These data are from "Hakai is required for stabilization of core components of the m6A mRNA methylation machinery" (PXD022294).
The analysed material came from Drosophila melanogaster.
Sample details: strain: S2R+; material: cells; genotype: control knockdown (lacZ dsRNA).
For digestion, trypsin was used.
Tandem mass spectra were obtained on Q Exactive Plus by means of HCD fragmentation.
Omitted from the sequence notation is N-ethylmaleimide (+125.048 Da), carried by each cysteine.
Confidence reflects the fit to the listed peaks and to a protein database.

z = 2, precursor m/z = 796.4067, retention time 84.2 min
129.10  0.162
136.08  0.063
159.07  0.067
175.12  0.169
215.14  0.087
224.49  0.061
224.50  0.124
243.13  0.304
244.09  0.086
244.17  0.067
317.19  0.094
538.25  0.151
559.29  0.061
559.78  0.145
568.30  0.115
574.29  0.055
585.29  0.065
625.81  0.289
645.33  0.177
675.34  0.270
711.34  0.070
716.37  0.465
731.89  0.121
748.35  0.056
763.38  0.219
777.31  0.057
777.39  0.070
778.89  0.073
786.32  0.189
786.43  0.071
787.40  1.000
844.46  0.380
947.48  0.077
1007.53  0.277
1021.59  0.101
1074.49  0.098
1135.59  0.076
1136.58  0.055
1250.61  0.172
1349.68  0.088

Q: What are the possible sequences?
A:
* ELVDQYKAAQEAAR [99%]

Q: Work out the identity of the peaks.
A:
- y1+, 175.12
- y3+, 317.19
- y5+, 574.29
- y6+, 645.33
- y7+, 716.37
- y8+, 844.46
- y9+, 1007.53
- y10+, 1135.59
- y10++, 568.30
- y11+, 1250.61
- y11++, 625.81
- y12+, 1349.68
- y12++, 675.34
- y13++, 731.89
- b2+, 243.13
- b5+, 585.29
- b6+, 748.35
- b8+, 947.48
- y10-H2O++, 559.29
- y10-NH3++, 559.78
- a2+, 215.14
- precursor-H2O++, 787.40
- internal DQ, 244.09
- Imm-Y, 136.08